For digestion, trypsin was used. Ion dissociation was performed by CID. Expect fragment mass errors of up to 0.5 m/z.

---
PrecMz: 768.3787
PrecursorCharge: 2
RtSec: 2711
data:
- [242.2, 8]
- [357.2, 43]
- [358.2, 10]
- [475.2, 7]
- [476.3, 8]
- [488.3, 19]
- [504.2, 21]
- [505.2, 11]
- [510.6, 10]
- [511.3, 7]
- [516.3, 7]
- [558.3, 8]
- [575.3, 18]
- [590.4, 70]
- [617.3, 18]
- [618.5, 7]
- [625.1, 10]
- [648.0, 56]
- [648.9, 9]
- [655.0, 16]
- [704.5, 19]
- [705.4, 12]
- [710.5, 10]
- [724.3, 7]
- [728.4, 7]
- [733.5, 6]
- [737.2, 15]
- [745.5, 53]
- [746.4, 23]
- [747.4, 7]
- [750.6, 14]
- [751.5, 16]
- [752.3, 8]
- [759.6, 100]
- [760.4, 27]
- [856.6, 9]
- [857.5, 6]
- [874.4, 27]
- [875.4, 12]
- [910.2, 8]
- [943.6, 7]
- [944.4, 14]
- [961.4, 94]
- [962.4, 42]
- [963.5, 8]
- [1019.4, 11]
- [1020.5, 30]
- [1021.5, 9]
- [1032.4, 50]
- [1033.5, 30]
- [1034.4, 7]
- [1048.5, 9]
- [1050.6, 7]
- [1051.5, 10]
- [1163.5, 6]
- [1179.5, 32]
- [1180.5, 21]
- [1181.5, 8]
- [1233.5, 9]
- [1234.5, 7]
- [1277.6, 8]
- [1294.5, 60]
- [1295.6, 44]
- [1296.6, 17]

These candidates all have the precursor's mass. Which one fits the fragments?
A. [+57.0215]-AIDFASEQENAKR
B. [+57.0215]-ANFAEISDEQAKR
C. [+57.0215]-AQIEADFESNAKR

Which one? A, [+57.0215]-AIDFASEQENAKR. The b and y ion matches total 18 for A, 5 for B and 6 for C.

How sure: probable, 85%
Assigned peaks: precursor-H2O++ (759.6), y8 (961.4), y10++ (590.4), y11 (1294.5), y11++ (648.0), y6 (745.5), y9 (1032.4), y11 isotope (1295.6), b3 (357.2), y8 isotope (962.4), y10 (1179.5), y9 isotope (1033.5), y7 (874.4), y6 isotope (746.4), b4 (504.2), y10 isotope (1180.5), y12++ (704.5), y4 (488.3), b5 (575.3), y5 (617.3), y8-NH3 (944.4), y7 isotope (875.4), b3 isotope (358.2), b11 (1233.5), b9 (1048.5), a4 (476.3), y11-NH3 (1277.6), b5-NH3 (558.3), b2 (242.2), b11 isotope (1234.5), y5 isotope (618.5), y6-NH3 (728.4)